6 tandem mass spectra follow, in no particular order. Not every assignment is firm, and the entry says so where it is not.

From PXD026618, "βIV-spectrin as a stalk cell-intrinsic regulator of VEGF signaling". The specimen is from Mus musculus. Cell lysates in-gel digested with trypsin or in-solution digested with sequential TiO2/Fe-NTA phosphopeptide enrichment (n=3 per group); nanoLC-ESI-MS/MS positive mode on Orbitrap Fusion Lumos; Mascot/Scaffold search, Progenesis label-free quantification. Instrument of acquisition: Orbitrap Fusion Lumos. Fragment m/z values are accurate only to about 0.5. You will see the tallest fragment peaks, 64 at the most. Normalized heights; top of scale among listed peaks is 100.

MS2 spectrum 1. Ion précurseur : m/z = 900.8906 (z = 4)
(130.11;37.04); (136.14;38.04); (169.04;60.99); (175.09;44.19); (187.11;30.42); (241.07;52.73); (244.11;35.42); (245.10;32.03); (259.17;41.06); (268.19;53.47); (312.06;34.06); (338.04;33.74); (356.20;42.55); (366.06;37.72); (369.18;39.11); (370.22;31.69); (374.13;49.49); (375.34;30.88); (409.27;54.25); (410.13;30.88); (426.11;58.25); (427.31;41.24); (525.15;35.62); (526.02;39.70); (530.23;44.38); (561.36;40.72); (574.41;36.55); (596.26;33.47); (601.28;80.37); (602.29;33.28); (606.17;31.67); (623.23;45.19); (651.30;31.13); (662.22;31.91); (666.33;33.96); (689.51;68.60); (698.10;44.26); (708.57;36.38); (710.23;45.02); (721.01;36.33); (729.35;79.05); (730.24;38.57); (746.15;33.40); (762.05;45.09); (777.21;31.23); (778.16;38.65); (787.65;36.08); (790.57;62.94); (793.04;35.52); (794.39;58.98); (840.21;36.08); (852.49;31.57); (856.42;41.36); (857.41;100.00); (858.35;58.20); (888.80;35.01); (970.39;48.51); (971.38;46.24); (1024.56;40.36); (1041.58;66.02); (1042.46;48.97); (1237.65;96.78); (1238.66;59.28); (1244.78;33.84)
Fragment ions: none
Match: unknown

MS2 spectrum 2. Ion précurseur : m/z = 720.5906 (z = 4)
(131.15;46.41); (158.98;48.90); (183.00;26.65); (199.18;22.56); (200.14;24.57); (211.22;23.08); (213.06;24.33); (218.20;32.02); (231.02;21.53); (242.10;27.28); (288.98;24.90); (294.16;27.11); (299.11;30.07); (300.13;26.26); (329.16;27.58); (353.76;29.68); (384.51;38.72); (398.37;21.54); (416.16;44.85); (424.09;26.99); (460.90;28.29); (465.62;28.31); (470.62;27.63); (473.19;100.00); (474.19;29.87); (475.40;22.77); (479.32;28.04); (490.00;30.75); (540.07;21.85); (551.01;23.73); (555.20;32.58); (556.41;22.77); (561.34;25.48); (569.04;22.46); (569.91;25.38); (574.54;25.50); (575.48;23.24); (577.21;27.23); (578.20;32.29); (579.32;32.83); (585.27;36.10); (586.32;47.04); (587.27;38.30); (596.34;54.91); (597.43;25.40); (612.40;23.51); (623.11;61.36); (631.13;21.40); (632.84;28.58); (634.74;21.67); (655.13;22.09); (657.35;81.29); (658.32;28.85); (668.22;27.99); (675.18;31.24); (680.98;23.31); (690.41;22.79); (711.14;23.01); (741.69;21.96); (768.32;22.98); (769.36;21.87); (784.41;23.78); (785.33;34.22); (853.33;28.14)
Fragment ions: none
Match: no peptide assigned

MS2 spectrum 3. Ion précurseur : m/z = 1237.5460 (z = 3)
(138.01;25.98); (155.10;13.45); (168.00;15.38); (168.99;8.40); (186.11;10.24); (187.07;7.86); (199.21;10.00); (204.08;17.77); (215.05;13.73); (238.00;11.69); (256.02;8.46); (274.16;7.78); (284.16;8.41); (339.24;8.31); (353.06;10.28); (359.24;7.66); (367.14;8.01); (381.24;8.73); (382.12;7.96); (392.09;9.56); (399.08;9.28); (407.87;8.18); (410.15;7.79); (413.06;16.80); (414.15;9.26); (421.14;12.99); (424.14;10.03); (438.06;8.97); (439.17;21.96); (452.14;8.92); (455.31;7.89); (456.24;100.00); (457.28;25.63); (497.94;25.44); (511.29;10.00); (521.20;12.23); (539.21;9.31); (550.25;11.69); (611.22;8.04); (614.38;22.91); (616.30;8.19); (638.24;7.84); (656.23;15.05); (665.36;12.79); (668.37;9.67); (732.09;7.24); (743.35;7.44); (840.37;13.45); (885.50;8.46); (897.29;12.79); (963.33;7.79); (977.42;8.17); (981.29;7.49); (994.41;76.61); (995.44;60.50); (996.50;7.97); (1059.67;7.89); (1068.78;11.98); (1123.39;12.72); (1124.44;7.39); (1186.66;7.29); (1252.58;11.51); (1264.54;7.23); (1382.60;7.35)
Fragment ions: none
Match: no confident match

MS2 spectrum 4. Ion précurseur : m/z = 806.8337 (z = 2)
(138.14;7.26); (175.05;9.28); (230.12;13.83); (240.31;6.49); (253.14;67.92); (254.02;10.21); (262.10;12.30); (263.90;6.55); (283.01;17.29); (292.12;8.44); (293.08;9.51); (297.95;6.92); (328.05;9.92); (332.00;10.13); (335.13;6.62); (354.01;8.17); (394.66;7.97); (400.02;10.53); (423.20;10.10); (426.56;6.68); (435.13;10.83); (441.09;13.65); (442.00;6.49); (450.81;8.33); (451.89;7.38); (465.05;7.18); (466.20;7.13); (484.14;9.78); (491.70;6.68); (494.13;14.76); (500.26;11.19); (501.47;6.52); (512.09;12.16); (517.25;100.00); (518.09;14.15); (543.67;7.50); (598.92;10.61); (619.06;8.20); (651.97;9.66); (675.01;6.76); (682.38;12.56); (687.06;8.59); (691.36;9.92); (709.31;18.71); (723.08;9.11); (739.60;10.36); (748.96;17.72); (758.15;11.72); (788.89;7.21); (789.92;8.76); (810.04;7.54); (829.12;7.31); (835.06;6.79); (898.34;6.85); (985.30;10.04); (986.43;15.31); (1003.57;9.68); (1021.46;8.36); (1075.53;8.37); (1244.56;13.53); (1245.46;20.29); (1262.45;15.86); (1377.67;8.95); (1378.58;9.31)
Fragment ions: 175.05 -> y1 | 262.10 -> y2 | 517.25 -> y5 | 253.14 -> b2 | 354.01 -> b3 | 441.09 -> b4 | 512.09 -> b5 | 1003.57 -> y10-H3PO4 | 1262.45 -> y13-H3PO4 | 1377.67 -> y14-H3PO4 | 423.20 -> b4-H2O | 494.13 -> b5-H2O | 898.34 -> b9-NH3 | 484.14 -> a5 | 518.09 -> y5 13C | 1378.58 -> y14-H3PO4 13C
Match: HDTSASTQST[+79.9663]PASSR
Certainty: moderate, 70%
Competing matches: HDTSASTQS[+79.9663]TPASSR - very weak, 20%; HDTSAST[+79.9663]QSTPASSR - very weak, 5%; HDTSAS[+79.9663]TQSTPASSR - very weak, 5%
Localization is not certain.

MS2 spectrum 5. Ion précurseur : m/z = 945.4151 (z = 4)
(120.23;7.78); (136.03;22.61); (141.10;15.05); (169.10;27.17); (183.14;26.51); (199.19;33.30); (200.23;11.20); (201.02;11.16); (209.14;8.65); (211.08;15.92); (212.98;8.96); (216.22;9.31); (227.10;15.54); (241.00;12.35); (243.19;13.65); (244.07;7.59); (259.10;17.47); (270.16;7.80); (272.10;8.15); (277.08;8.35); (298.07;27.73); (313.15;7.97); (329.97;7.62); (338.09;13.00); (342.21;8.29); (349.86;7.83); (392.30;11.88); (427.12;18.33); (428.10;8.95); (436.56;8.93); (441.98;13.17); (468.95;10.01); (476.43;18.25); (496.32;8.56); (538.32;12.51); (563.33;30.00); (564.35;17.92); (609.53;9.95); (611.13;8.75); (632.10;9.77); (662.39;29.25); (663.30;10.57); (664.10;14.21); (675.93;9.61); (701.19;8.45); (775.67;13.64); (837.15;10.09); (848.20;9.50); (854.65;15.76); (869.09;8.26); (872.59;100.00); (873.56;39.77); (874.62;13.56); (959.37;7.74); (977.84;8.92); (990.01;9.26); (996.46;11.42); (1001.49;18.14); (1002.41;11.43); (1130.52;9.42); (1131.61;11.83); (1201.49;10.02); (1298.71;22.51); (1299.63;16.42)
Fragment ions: none
Match: unidentified

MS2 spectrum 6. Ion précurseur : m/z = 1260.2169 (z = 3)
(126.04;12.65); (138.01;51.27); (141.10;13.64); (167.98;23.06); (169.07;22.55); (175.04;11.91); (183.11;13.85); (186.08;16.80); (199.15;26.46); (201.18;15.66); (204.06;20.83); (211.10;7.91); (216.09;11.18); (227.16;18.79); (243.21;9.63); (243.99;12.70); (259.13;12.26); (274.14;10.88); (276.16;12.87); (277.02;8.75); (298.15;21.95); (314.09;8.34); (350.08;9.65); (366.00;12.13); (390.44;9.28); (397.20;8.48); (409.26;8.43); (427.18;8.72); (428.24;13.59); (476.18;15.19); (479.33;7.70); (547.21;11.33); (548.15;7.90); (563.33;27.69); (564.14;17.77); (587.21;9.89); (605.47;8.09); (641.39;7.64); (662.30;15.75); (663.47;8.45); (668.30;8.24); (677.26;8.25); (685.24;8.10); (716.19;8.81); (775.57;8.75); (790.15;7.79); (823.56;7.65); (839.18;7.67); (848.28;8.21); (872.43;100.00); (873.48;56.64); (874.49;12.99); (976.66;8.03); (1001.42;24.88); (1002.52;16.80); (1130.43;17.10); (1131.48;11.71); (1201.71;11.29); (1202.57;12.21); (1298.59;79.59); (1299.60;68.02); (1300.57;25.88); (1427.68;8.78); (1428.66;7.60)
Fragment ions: none
Match: no confident match